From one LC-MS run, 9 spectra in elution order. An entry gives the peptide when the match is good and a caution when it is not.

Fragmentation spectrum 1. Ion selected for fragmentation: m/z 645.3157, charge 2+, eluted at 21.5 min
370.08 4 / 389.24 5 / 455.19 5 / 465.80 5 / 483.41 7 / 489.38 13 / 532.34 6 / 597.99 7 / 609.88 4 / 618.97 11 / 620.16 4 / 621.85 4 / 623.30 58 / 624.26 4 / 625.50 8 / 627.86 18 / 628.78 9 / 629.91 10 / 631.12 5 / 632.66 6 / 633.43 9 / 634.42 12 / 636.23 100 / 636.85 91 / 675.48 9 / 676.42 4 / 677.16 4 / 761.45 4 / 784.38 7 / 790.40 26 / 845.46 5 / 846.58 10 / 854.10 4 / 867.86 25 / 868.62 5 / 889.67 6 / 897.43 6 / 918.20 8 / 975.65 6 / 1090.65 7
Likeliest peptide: no reliable match

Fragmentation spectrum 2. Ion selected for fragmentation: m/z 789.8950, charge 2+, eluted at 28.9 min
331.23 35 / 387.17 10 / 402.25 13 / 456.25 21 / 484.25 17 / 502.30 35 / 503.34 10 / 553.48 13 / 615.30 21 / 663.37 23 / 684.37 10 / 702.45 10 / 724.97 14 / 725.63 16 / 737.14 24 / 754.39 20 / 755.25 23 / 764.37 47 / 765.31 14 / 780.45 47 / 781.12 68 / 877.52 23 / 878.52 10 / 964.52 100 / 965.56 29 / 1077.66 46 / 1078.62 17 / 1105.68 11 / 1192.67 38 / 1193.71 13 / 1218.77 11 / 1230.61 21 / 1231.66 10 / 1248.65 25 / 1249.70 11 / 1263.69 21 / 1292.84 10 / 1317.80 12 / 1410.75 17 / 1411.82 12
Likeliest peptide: PAFADISLTC[+57.0215]TAPSK
How sure: 90%
Calculated mass: 1577.7759 Da
Matched intensity: 76%
Ion assignments: 331.23 -> y3 | 402.25 -> y4 | 503.34 -> y5 | 663.37 -> y6 | 764.37 -> y7 | 877.52 -> y8 | 964.52 -> y9 | 1077.66 -> y10 | 1192.67 -> y11 | 1263.69 -> y12 | 1410.75 -> y13 | 387.17 -> b4 | 502.30 -> b5 | 615.30 -> b6 | 702.45 -> b7 | 1248.65 -> b12 | 484.25 -> b5-H2O | 684.37 -> b7-H2O | 1230.61 -> b12-H2O | 781.12 -> parent-H2O++ | 765.31 -> y7 isotope | 878.52 -> y8 isotope | 965.56 -> y9 isotope | 1078.62 -> y10 isotope | 1193.71 -> y11 isotope | 1231.66 -> b12-H2O isotope | 1249.70 -> b12 isotope | 1411.82 -> y13 isotope

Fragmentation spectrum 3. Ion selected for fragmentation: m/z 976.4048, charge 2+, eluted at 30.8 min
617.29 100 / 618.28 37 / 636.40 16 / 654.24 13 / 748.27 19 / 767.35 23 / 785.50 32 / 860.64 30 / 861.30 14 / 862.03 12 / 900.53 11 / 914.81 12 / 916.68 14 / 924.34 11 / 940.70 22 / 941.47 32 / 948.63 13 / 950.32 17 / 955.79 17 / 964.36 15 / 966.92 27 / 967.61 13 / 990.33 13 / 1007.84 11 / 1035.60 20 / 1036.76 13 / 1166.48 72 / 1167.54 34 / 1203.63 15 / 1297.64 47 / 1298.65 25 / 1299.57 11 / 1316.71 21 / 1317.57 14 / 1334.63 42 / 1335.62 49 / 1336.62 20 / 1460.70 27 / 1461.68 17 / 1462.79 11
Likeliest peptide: unidentified

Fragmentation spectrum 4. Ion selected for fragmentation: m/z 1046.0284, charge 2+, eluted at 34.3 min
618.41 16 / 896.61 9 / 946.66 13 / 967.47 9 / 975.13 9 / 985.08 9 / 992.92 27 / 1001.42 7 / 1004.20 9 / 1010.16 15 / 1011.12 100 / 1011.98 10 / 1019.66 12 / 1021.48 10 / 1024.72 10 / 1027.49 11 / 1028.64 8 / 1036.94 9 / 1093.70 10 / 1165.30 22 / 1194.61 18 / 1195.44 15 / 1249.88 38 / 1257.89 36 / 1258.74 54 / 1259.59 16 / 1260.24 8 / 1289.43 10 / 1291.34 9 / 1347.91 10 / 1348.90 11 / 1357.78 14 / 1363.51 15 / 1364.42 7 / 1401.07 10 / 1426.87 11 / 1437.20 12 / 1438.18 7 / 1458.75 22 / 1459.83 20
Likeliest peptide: unassigned

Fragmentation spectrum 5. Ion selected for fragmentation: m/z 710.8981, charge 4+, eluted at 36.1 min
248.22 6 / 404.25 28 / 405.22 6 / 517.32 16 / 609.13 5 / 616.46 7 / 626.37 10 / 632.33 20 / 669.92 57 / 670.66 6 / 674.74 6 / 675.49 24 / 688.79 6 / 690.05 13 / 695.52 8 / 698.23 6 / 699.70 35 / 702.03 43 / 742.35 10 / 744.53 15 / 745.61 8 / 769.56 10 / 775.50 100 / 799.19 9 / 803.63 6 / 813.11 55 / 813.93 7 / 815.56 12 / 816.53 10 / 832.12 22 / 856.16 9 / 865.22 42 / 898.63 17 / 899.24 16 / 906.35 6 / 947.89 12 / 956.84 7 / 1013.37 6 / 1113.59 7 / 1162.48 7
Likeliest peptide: unassigned

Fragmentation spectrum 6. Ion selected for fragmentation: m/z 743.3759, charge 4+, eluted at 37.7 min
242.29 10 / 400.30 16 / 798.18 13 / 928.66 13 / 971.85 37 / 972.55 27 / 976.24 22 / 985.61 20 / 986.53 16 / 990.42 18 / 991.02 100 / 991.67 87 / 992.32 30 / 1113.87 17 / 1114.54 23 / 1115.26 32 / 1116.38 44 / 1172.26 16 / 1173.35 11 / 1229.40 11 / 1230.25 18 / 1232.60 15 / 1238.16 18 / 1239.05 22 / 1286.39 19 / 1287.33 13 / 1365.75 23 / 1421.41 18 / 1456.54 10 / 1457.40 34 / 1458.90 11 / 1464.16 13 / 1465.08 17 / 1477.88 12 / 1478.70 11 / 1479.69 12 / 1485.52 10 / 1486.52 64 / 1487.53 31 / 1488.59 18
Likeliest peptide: no confident match

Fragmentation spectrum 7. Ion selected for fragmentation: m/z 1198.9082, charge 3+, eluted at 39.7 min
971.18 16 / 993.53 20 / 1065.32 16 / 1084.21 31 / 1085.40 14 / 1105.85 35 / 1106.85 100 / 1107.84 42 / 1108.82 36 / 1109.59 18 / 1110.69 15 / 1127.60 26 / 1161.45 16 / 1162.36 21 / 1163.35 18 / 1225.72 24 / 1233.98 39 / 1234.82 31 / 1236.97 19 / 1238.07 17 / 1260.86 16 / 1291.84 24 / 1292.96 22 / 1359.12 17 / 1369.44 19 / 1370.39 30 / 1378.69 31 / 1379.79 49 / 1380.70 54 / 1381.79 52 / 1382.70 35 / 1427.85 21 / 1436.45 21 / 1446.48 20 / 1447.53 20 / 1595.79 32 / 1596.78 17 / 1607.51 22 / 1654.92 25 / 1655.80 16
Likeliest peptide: no reliable match

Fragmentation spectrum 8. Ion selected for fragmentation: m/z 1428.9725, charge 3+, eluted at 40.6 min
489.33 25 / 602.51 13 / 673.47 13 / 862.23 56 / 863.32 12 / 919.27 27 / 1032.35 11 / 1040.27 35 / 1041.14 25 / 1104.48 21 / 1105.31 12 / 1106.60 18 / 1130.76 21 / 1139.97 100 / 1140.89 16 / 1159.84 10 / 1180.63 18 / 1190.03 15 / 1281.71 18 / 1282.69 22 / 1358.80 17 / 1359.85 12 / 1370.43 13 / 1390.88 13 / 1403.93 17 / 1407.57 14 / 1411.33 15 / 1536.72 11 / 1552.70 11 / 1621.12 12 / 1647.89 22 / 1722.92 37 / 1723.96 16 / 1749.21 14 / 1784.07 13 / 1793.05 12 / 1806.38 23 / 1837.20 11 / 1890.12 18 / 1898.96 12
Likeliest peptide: unassigned

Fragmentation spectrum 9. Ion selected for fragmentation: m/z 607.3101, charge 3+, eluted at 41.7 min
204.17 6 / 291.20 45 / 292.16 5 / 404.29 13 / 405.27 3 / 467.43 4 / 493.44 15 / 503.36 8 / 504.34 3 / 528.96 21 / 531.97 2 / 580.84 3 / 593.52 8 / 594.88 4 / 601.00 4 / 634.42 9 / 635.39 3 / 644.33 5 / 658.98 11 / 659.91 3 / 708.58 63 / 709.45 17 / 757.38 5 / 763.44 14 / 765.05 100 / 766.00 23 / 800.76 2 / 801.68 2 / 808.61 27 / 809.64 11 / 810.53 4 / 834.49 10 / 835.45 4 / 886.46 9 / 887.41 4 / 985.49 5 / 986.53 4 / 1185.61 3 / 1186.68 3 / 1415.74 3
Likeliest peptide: VTNDDVIEVAEMVLSGK at M+1
How sure: 90%
Calculated mass: 1817.9081 Da
Matched intensity: 85%
Ion assignments: 204.17 -> y2 | 291.20 -> y3 | 404.29 -> y4 | 503.36 -> y5 | 634.42 -> y6 | 763.44 -> y7 | 834.49 -> y8 | 467.43 -> y9++ | 531.97 -> y10++ | 644.33 -> b6 | 757.38 -> b7 | 886.46 -> b8 | 985.49 -> b9 | 493.44 -> b9++ | 528.96 -> b10++ | 1185.61 -> b11 | 593.52 -> b11++ | 658.98 -> b12++ | 1415.74 -> b13 | 708.58 -> b13++ | 765.05 -> b14++ | 808.61 -> b15++ | 601.00 -> parent-H2O+++ | 405.27 -> y4 isotope | 504.34 -> y5 isotope | 635.39 -> y6 isotope | 835.45 -> y8 isotope | 887.41 -> b8 isotope | 986.53 -> b9 isotope | 1186.68 -> b11 isotope

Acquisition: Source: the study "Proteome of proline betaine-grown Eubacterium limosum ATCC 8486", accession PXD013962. The sample is from Eubacterium limosum. Recorded for this sample: strain: ATCC 8486; material: cells; medium: defined medium with 50 mM proline betaine; treatment: growth substrate proline betaine. Proteolysis: trypsin. Measurements were performed with Orbitrap Fusion as the instrument. Fragment tolerance: 0.5 m/z.